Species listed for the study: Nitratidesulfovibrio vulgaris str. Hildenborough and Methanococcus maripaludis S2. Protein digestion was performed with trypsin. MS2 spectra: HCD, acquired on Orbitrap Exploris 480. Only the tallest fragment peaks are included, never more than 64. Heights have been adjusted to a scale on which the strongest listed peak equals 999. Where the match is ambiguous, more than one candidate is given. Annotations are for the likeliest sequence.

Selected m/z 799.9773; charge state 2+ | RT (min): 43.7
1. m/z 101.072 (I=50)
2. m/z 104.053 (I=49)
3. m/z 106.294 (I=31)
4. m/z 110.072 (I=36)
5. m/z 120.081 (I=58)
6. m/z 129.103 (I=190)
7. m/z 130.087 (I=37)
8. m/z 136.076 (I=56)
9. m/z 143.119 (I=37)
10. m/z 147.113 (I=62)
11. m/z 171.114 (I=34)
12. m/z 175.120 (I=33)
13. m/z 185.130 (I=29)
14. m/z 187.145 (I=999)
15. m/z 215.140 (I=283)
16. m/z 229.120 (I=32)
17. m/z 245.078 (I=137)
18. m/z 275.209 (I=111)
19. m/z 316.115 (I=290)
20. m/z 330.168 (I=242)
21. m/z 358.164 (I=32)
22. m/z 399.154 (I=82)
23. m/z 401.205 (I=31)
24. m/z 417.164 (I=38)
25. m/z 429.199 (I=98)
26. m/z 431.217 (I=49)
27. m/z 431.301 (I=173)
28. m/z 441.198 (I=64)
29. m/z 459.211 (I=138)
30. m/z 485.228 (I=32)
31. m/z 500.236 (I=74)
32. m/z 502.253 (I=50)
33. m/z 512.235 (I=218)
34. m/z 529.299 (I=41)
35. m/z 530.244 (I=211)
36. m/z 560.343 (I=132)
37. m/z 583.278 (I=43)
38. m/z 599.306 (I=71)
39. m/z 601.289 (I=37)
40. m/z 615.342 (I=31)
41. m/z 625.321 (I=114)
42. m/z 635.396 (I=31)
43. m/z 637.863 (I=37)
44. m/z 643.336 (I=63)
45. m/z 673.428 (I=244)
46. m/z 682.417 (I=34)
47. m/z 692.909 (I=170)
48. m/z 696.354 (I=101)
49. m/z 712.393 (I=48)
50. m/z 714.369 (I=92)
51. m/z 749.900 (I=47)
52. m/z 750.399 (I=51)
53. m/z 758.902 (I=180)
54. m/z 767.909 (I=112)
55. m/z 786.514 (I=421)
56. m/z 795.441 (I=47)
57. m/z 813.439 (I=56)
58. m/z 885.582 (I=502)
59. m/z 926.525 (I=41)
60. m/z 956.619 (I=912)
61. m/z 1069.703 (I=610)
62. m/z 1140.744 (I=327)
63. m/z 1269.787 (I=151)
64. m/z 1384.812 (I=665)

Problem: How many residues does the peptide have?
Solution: A total of 15 residues.

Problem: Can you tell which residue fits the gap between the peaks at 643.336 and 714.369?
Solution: A gap of 71.033 fits alanine (A), residue mass 71.037.

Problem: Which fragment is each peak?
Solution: y1-H2O at 129.103 | y1-NH3 at 130.087 | int. AV-CO at 143.119 | y1 at 147.113 | int. AV at 171.114 | int. AL at 185.130 | a2 at 187.145 | b2 at 215.140 | int. ID at 229.120 | int. DE at 245.078 | y2 at 275.209 | int. DEA at 316.115 | b3 at 330.168 | int. IDE at 358.164 | int. IDEA at 429.199 | a4 at 431.217 | y4 at 431.301 | b4-H2O at 441.198 | b4 at 459.211 | a5 at 502.253 | b5-H2O at 512.235 | b5 at 530.244 | y5 at 560.343 | a6 at 615.342 | b6-H2O at 625.321 | y12++ at 635.396 | b6 at 643.336 | y6 at 673.428 | y13++ at 692.909 | b7-H2O at 696.354 | b7 at 714.369 | y7 at 786.514 | b8 at 813.439 | y8 at 885.582 | b9 at 926.525 | y9 at 956.619 | y10 at 1069.703 | y11 at 1140.744 | y12 at 1269.787 | y13 at 1384.812

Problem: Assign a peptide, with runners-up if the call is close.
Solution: TIDEALAVLLEGVKK (0.99)

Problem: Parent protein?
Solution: Enolase (eno, Q6M075, Methanococcus maripaludis), residues 218 to 232.

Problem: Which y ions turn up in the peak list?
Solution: y1, y2, y4, y5, y6, y7, y8, y9, y10, y11, y12 and y13.

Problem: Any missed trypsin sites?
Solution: 1 altogether: after K14.